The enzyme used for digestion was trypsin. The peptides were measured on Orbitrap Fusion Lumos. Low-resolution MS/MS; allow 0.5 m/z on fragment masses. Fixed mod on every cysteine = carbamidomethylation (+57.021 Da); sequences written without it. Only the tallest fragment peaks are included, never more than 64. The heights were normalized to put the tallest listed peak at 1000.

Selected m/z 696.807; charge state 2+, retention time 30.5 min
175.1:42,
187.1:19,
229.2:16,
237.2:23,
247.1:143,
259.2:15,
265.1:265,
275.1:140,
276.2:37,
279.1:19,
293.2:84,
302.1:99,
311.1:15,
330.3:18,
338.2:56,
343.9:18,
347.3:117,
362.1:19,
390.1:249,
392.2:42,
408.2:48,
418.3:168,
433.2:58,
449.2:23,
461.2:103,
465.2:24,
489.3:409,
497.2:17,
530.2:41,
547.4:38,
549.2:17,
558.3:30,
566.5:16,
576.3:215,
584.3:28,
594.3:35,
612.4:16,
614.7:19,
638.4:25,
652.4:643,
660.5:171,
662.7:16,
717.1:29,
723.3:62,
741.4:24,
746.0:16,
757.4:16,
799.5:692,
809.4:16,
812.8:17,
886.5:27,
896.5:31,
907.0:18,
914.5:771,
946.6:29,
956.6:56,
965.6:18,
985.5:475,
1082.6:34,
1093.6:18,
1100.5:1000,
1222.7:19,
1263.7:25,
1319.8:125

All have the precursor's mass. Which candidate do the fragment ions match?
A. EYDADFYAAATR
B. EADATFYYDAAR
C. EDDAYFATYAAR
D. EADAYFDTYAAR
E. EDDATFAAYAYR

It's A: EYDADFYAAATR. b and y ions that find a matching peak: 15 for A, 2 for B, 6 for C, 2 for D and 3 for E.

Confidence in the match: 99%
Fragment matches: y1 at 175.1 | y3 at 347.3 | y4 at 418.3 | y5 at 489.3 | y6 at 652.4 | y7 at 799.5 | y8 at 914.5 | y9 at 985.5 | y10 at 1100.5 | y11 at 1263.7 | b2 at 293.2 | b3 at 408.2 | b5 at 594.3 | b6 at 741.4 | y8-H2O at 896.5 | y10-H2O at 1082.6 | b2-H2O at 275.1 | b3-H2O at 390.1 | b4-H2O at 461.2 | b5-H2O at 576.3 | b6-H2O at 723.3 | b7-H2O at 886.5 | a2 at 265.1